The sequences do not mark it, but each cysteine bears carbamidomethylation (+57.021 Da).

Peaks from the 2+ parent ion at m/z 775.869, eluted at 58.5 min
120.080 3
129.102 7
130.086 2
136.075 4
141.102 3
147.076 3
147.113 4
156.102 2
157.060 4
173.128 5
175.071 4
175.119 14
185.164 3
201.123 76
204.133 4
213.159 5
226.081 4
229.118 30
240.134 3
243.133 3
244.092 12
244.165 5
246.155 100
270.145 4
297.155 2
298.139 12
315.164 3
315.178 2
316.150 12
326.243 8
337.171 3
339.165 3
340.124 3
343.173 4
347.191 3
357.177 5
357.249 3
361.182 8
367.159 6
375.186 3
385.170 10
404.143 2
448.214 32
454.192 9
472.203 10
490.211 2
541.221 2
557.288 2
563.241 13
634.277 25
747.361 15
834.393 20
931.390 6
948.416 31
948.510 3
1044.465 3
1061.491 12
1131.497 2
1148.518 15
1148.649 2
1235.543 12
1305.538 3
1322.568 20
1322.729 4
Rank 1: DISSSLNSLADSN(deam)AR
Chance of being right: 0.99
Alternatives: nothing close
Modified residues: deamidation on N13
Formula: C61H103N19O28
Theoretical neutral mass: 1549.7220 Da
Explained intensity: 63%
Bonds covered: 11 of 14
Protein's organism: Homo sapiens
Order not shown by the fragments: D1-I2, L6-N7
Identified fragments: 246.155 (y2), 201.123 (a2), 448.214 (y4), 229.118 (b2), 634.277 (y6), 834.393 (y8), 747.361 (y7), 175.119 (y1), 563.241 (y5), 298.139 (b3-H2O), 316.150 (b3), 472.203 (b5-H2O), 385.170 (b4-H2O), 361.182 (y3), 343.173 (y3-H2O), 175.071 (SS internal), 157.060 (SS-H2O internal), 147.076 (SS-CO internal), 375.186 (ISSS internal), 315.164 (SLN internal), 490.211 (b5), 297.155 (SLN-H2O internal)

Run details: Sample origin: Homo sapiens. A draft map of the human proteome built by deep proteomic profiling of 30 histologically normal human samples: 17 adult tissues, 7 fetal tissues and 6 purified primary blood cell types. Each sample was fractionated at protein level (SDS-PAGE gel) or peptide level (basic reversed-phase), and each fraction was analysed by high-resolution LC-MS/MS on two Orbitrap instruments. Sample details: clinical group: histologically normal; time: adult; material: CD8+ T cells; extract: basic reversed-phase peptide fractionation; method: basic reversed-phase fractionation, LTQ Orbitrap Elite; fraction: 07. The enzyme used for digestion was trypsin. Peptides were fragmented with HCD.